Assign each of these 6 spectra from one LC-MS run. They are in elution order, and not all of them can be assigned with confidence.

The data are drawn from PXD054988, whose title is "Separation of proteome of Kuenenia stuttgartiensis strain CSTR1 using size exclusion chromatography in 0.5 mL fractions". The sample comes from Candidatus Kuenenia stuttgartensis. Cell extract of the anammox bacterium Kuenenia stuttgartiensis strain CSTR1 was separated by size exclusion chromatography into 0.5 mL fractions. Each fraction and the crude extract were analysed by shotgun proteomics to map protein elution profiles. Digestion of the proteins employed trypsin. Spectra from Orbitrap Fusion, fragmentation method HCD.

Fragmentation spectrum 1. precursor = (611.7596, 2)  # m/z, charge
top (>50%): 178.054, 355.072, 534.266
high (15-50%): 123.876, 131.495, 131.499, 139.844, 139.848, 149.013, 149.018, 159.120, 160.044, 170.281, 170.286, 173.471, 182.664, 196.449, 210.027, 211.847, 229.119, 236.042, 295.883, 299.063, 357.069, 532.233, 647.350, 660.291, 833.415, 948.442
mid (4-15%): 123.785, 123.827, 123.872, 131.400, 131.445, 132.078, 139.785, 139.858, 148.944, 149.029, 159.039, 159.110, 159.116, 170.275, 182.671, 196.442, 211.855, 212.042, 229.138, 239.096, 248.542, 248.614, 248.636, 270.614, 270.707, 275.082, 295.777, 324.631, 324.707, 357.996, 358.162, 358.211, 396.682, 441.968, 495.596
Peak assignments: 534.27 y6; 647.35 y7; 833.42 y9; 948.44 y10; 275.08 b2
Proposed sequence: NC[Carbamidomethyl]DGEIGGTSGR, probability 80%
Observed mass: 1221.505 Da

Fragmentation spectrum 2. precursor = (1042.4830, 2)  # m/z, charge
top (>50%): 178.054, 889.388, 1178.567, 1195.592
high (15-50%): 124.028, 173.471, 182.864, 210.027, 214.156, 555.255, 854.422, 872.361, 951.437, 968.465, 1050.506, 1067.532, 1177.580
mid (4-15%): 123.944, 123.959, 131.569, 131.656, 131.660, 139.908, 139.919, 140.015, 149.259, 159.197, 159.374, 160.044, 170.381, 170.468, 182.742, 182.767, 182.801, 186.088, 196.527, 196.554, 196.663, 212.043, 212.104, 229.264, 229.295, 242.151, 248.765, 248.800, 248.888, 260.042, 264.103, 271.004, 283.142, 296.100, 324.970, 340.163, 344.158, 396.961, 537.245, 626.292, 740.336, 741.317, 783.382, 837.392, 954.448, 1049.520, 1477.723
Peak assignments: 264.10 y2; 889.39 y9; 242.15 b2; 783.38 b7; 854.42 b8; 968.47 b9; 1067.53 b10; 1195.59 b11; 1477.72 b14; 872.36 y9-17; 837.39 b8-17; 951.44 b9-17; 1049.52 b10-18; 1050.51 b10-17; 1177.58 b11-18; 1178.57 b11-17; 214.16 a2; 186.09 internal AN; 212.10 internal PN; 283.14 internal PNA; 340.16 internal QPN; 344.16 internal AGSQ; 555.26 internal PNAGSQ
Proposed sequence: QIFGAEHANVQPNAGSQANM, probability 90%
From protein: Serine hydroxymethyltransferase (glyA, A0A2C9CE24)
Organism: Kuenenia stuttgartiensis
Observed mass: 2082.951 Da

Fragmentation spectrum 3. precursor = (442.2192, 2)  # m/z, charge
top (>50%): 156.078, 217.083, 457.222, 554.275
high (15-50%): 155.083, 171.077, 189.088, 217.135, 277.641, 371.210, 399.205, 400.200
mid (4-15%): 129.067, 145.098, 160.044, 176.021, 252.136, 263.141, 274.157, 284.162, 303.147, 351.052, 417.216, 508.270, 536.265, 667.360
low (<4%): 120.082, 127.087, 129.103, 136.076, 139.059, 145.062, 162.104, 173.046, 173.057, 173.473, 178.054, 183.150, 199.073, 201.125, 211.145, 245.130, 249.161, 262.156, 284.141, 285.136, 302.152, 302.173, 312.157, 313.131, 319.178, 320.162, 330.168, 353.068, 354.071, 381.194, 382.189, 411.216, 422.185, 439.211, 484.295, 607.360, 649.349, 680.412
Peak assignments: 156.08 y1; 303.15 y2; 400.20 y3; 457.22 y4; 554.28 y5; 277.64 y5^2+; 667.36 y6; 217.08 b2; 330.17 b3; 285.14 y2-18; 382.19 y3-18; 439.21 y4-18; 199.07 b2-18; 312.16 b3-18; 189.09 a2; 302.17 a3; 127.09 internal PG-28; 155.08 internal PG; 183.15 internal LP-28; 211.15 internal LP; 217.14 internal PF-28; 245.13 internal PF; 252.14 internal PGP; 302.15 internal GPF; 399.21 internal PGPF; 120.08 immonium F
Proposed sequence: TDLPGPFH, probability 99%
Observed mass: 882.424 Da

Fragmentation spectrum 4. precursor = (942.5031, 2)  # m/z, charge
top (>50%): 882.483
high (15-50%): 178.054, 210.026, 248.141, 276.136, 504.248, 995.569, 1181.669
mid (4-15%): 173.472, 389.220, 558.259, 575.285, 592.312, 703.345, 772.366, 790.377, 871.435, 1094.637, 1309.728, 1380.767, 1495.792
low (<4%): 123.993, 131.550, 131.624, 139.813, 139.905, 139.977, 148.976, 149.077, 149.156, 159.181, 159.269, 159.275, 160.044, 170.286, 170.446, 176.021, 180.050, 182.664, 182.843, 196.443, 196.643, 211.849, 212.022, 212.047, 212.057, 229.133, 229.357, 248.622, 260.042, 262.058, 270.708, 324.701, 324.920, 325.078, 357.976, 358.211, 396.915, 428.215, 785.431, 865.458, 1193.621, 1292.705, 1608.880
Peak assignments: 785.43 y8; 882.48 y9; 995.57 y10; 1094.64 y11; 1181.67 y12; 1309.73 y13; 1380.77 y14; 1495.79 y15; 1608.88 y16; 276.14 b2; 389.22 b3; 504.25 b4; 575.29 b5; 703.35 b6; 790.38 b7; 865.46 y9-17; 1292.71 y13-17; 772.37 b7-18; 871.44 b8-18; 248.14 a2; 428.22 internal LDAQ
Proposed sequence: [Carbamidomethyl]-AFLDAQSVIPGGVNSPVR, probability 70%
Observed mass: 1882.992 Da

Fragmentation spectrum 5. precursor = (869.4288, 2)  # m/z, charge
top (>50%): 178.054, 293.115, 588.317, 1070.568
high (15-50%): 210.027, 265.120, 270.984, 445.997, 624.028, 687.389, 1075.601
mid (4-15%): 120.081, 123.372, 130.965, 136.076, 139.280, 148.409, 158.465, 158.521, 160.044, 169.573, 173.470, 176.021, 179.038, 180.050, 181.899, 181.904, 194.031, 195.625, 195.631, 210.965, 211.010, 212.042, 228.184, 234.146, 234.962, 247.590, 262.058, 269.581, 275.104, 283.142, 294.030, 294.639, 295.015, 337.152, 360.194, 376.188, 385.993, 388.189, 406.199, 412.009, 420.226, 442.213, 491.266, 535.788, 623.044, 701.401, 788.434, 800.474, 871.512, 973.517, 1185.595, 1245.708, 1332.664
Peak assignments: 234.15 y2; 420.23 y3; 491.27 y4; 588.32 y5; 701.40 y6; 788.43 y7; 973.52 y9; 1070.57 y10; 535.79 y10^2+; 1185.60 y11; 1332.66 y12; 293.12 b2; 406.20 b3; 275.10 b2-18; 388.19 b3-18; 265.12 a2; 283.14 internal PGQ; 376.19 internal IFD; 442.21 internal PAWS; 120.08 immonium F; 136.08 immonium Y
Proposed sequence: EYIFDPGQSLPAWSK, probability 99%
From protein: Putative ribokinase RbsK (rbsK, Q1PYW4)
Organism: Kuenenia stuttgartiensis
Observed mass: 1736.843 Da

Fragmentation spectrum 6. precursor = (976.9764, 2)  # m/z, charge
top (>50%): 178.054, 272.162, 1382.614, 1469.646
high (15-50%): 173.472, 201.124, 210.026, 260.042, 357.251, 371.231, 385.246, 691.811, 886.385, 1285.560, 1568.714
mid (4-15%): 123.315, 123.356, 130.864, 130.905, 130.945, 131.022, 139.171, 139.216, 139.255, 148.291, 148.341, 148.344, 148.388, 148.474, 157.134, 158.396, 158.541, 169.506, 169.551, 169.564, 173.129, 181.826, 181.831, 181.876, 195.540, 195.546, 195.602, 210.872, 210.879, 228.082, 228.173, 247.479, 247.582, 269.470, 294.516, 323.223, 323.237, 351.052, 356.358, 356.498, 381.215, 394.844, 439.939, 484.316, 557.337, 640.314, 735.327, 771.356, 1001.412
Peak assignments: 381.22 y3; 640.31 y5; 771.36 y6; 886.39 y7; 1001.41 y8; 1285.56 y11; 1382.61 y12; 691.81 y12^2+; 1469.65 y13; 735.33 y13^2+; 1568.71 y14; 201.12 b2; 272.16 b3; 385.25 b4; 484.32 b5; 173.13 a2; 357.25 a4; 371.23 internal AIVS
Proposed sequence: SLAIVSPGNLDDMMQFSK, probability 99%
From protein: Putative ribokinase RbsK (rbsK, Q1PYW4)
Organism: Kuenenia stuttgartiensis
Observed mass: 1951.938 Da